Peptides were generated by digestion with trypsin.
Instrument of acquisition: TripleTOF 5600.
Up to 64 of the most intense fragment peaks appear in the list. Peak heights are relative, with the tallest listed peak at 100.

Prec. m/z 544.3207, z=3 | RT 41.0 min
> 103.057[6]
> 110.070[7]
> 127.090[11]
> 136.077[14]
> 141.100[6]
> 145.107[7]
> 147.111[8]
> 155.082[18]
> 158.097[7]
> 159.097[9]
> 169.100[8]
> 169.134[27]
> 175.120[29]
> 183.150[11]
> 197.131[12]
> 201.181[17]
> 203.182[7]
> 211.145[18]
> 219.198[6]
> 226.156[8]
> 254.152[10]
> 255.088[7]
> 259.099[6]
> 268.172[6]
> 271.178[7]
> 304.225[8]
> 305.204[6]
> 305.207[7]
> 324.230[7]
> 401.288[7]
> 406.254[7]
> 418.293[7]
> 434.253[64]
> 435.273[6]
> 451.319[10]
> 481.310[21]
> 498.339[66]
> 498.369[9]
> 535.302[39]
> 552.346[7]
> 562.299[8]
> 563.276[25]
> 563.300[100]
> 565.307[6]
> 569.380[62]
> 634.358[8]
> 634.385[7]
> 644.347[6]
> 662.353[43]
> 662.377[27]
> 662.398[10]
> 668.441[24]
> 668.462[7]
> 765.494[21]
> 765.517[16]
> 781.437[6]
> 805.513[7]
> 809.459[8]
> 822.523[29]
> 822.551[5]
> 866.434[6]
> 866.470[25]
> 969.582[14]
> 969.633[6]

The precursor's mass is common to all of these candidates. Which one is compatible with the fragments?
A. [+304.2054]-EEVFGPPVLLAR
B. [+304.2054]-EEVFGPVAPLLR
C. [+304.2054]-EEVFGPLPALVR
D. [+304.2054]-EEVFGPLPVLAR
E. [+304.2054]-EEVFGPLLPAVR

B

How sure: 99%
Fragment matches: y1 at 175.12; y3 at 401.29; y4 at 498.34; y5 at 569.38; y6 at 668.44; y7 at 765.49; y8 at 822.52; y9 at 969.58; b1 at 434.25; b2 at 563.30; b3 at 662.38; b5 at 866.47; y2-NH3 at 271.18; y4-NH3 at 481.31; y5-NH3 at 552.35; b3-H2O at 644.35; a1 at 406.25; a2 at 535.30; int GP at 155.08; int PV-CO at 169.13; int PL-CO at 183.15; int PV at 197.13; int PL at 211.15; int GPV at 254.15; int PLL at 324.23